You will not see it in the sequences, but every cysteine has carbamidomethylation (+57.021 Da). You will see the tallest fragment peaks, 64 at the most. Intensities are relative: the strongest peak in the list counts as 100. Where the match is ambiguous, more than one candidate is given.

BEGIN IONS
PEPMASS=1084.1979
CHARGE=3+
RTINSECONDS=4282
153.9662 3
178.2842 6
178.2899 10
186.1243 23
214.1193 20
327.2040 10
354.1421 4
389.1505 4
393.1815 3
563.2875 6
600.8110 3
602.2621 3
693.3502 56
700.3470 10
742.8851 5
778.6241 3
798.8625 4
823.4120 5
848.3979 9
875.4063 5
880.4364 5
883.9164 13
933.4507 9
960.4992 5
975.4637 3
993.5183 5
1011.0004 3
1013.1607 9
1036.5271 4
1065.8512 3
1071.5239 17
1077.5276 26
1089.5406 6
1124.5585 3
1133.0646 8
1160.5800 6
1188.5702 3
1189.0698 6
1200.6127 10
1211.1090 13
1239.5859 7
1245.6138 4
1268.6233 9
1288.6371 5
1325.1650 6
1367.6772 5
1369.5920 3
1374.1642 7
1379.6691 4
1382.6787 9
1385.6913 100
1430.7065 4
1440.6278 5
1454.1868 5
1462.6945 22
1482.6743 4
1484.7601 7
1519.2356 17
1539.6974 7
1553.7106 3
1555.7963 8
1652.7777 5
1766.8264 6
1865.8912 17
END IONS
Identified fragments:
186.1243  a2+
214.1193  b2+
327.2040  b3+
389.1505  internal ICD
393.1815  y3+
563.2875  y5+
602.2621  b5+
693.3502  y13++
700.3470  y6+
742.8851  y14++
798.8625  b14++
848.3979  b15++
875.4063  b16-NH3++
883.9164  b16++
933.4507  b17++
960.4992  y8+
975.4637  y27+++
1011.0004  y19++
1013.1607  y28+++
1071.5239  y9-H2O+
1089.5406  y9+
1124.5585  y21-NH3++
1133.0646  y21++
1160.5800  y10+
1211.1090  y23++
1268.6233  y24++
1288.6371  y12+
1325.1650  y25++
1367.6772  y13-H2O+
1374.1642  y26-NH3++
1382.6787  y26++
1385.6913  y13+
1454.1868  y27-NH3++
1462.6945  y27++
1482.6743  b13+
1484.7601  y14+
1519.2356  y28++
1555.7963  y15+
1766.8264  b16+
1865.8912  b17+
Best candidate: NVICDIDGVLMHDNVAVPGAAEFLHGIMDK (confidence 99%)
Mods: only the fixed ones; Molecular formula: C141H224N38O44S3; Monoisotopic mass: 3249.5621 Da; Error: +3.0 ppm; Bond coverage: 20 of 29; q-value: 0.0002

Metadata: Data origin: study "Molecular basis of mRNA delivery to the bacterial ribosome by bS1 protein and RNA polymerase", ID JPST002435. Sample species: Escherichia coli. Whole-cell cross-linking of E. coli, RpoB pull-down, digestion, peptide size-exclusion chromatography fractionation; LC-MS/MS on Orbitrap Fusion Lumos. Protease used: trypsin. MS/MS on Orbitrap Fusion Lumos, fragmentation by HCD.